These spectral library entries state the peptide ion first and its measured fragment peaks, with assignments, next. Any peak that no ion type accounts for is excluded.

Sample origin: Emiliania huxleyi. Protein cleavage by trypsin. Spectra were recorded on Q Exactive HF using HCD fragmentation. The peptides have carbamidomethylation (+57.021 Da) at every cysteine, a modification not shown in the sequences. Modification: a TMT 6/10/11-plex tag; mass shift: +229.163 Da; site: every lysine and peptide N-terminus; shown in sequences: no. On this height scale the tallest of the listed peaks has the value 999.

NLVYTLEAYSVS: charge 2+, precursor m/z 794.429
102.056 54 Imm-E
136.076 999 Imm-Y
173.092 28 int(EA-CO)
183.077 35 int(EA-H2O)
187.108 113 y2-H2O
187.144 144 int(TL-CO)
197.129 34 int(TL-H2O)
201.088 40 int(EA)
205.118 40 y2
215.139 134 int(TL)
223.108 31 int(YS-CO)
230.171 224 tag ion
233.092 203 int(YS-H2O)
243.134 174 int(LE)
247.108 213 int(YT-H2O)
251.103 35 int(YS)
265.119 28 int(YT)
274.140 31 y3-H2O
316.219 22 a1
344.182 40 int(TLE)
344.214 170 b1
429.303 101 a2
457.298 469 b2
528.372 53 a3
556.366 721 b3
719.430 239 b4
802.467 343 b5-H2O
820.478 344 b5
915.551 43 b6-H2O
933.563 80 b6
1062.604 66 b7
1133.640 25 b8
Conf.: 99%

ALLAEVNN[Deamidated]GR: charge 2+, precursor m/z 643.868
112.087 41 Imm-R-NH3
157.109 35 y1-H2O
158.093 238 y1-NH3
175.119 252 y1
215.114 122 y2-NH3
230.170 999 tag ion
232.141 919 y2
273.213 253 a1
301.208 511 b1
386.296 101 a2
414.292 360 b2
444.184 40 y4-NH3
499.381 37 a3
527.376 205 b3
560.280 85 y5
598.413 161 b4
727.455 143 b5
760.358 25 y7
873.442 27 y8
940.566 25 b7
986.527 32 y9
1055.590 26 b8
Conf.: 99%